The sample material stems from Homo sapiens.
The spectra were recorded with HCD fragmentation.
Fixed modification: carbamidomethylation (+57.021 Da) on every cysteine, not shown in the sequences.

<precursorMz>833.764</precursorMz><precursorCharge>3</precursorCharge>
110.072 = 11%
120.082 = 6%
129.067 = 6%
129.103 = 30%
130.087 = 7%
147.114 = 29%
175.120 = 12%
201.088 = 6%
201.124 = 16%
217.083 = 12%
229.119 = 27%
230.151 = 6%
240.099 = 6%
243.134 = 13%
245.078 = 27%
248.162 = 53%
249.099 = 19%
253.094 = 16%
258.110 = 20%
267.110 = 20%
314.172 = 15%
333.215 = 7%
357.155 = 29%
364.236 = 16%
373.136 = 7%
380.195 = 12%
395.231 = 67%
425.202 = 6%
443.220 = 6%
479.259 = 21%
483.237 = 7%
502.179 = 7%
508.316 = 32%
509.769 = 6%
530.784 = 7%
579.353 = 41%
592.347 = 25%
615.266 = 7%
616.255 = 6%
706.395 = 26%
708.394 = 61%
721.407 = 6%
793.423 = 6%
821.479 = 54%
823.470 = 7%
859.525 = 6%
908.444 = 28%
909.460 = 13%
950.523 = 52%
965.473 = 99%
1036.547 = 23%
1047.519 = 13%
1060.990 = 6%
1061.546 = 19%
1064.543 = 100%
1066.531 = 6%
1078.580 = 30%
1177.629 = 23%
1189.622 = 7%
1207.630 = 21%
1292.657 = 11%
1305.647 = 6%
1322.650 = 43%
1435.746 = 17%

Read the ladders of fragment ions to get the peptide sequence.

The uncharged mass of the precursor at m/z 833.764 (3+) is 2498.270 Da.

y ions in order from the C-terminus, measured from water plus a proton (19.018):
y1 147.114: +128.096 = K
y2 248.162: +101.048 = T
y3 395.231: +147.069 = F
y4 508.316: +113.085 = L/I
y5 579.353: +71.037 = A
y6 708.394: +129.041 = E
y7 821.479: +113.085 = L/I
y8 950.523: +129.044 = E
y9 1078.580: +128.057 = Q
y10 1207.630: +129.050 = E
y11 1322.650: +115.020 = D
y12 1435.746: +113.096 = L/I
The gap from the last y ion to the whole peptide (MH+) is 1063.53, which corresponds to a stretch that the mass alone does not identify

b ladder, read from the N-terminal end, beginning with a proton (1.007):
b(n) 364.236: +363.229 = a stretch that the mass alone does not identify
b(n) 479.259: +115.023 = D
b(n) 592.347: +113.088 = L/I
b(n) 706.395: +114.048 = N
b(n) 793.423: +87.028 = S
b(n) 908.444: +115.021 = D
b(n) 965.473: +57.029 = G
b(n) 1064.543: +99.070 = V
b(n) 1177.629: +113.086 = L/I
b(n) 1292.657: +115.028 = D

From these steps alone: [gap 363.229]DLNSDGVLDEQELEALFTK. Read L as L or I.

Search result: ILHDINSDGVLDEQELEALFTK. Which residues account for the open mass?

- ILH: calculated 363.227, observed 363.229
The peptide's calculated mass is 2498.254 Da.

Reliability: high
Assignments: {"147.114": "y1", "248.162": "y2", "395.231": "y3", "508.316": "y4", "579.353": "y5", "708.394": "y6", "821.479": "y7", "950.523": "y8", "1078.580": "y9", "1207.630": "y10", "1322.650": "y11", "1435.746": "y12", "364.236": "b3", "479.259": "b4", "592.347": "b5", "706.395": "b6", "793.423": "b7", "908.444": "b8", "965.473": "b9", "483.237": "b9^2", "1064.543": "b10", "1177.629": "b11", "1292.657": "b12", "129.103": "y1-H2O", "130.087": "y1-NH3", "230.151": "y2-H2O", "1061.546": "y9-NH3", "530.784": "y9-H2O^2", "1189.622": "y10-H2O", "1047.519": "b10-NH3", "1036.547": "a10", "201.088": "internal-EA", "201.124": "internal-DI-CO", "217.083": "internal-DE-CO", "229.119": "internal-DI", "240.099": "internal-EQ-H2O", "243.134": "internal-EL", "245.078": "internal-DE", "253.094": "internal-HD", "258.110": "internal-EQ", "314.172": "internal-LEA", "373.136": "internal-DEQ", "502.179": "internal-DEQE", "110.072": "Imm-H", "120.082": "Imm-F"}